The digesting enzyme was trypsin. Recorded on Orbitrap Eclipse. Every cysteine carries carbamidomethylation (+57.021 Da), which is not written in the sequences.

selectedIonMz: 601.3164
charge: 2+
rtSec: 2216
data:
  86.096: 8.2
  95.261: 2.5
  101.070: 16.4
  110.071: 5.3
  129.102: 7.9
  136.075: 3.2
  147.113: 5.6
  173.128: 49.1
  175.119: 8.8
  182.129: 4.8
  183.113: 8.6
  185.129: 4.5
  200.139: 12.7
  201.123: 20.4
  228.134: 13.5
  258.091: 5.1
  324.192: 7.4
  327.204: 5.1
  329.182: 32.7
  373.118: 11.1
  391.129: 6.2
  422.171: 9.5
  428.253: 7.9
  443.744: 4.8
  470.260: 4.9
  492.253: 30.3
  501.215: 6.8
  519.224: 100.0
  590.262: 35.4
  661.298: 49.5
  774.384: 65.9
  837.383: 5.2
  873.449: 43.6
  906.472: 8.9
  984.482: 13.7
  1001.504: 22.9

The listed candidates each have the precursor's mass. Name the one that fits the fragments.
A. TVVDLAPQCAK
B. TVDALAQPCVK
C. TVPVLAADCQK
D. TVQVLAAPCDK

Choose D, TVQVLAAPCDK.

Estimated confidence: firm, 99%
Peak labels: 519.224 is y4 | 774.384 is y7 | 661.298 is y6 | 173.128 is a2 | 873.449 is y8 | 590.262 is y5 | 329.182 is b3 | 492.253 is y9-H2O^2 | 1001.504 is y9 | 201.123 is b2 | 101.070 is imm. Q | 984.482 is y9-NH3 | 228.134 is VQ internal | 200.139 is VQ-CO internal | 373.118 is PCD internal | 422.171 is y3 | 183.113 is b2-H2O | 86.096 is imm. L/I | 129.102 is y1-H2O | 428.253 is b4 | 501.215 is y4-H2O | 147.113 is y1 | 258.091 is PC internal | 327.204 is VQV internal | 185.129 is LA internal